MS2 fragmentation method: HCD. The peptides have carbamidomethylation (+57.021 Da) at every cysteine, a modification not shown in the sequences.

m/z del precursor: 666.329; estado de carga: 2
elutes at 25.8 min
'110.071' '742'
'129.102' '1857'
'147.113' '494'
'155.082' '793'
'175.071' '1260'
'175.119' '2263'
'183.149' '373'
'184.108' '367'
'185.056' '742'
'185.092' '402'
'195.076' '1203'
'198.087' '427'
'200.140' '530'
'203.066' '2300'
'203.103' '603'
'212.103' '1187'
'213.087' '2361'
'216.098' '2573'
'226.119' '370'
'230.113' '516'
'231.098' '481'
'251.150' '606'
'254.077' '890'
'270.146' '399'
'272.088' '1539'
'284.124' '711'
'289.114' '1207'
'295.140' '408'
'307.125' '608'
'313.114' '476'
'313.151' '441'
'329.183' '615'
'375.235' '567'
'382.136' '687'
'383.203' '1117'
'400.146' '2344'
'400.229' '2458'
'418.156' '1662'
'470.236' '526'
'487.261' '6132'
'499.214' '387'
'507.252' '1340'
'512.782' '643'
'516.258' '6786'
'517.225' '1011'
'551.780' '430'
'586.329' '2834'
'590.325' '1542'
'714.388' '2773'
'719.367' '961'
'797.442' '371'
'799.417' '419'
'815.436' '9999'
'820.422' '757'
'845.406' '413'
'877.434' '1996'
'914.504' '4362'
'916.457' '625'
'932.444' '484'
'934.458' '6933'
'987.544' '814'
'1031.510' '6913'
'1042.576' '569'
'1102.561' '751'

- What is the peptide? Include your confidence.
  * DSSQVTQVSPQR (0.99)

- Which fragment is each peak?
  175.071 [a2], 175.119 [y1], 185.056 [b2-H2O], 185.092 [int. SP], 198.087 [int. SQ-H2O], 203.066 [b2], 212.103 [int. TQ-H2O], 216.098 [int. SQ], 226.119 [int. PQ], 230.113 [int. TQ], 272.088 [b3-H2O], 295.140 [int. SPQ-H2O], 313.151 [int. SPQ], 329.183 [int. QVT], 383.203 [y3-NH3], 400.146 [b4-H2O], 400.229 [y3], 418.156 [b4], 470.236 [y4-NH3], 487.261 [y4], 499.214 [b5-H2O], 512.782 [y9-H2O²⁺], 517.225 [b5], 586.329 [y5], 714.388 [y6], 815.436 [y7], 845.406 [b8], 914.504 [y8]

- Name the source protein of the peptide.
  Integrin beta-3 (ITGB3, P05106), residues 102 to 113.

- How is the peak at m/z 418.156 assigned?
  Peak at m/z 418.156, assigned b4: the first 4 residues (DSSQ), charge 1+.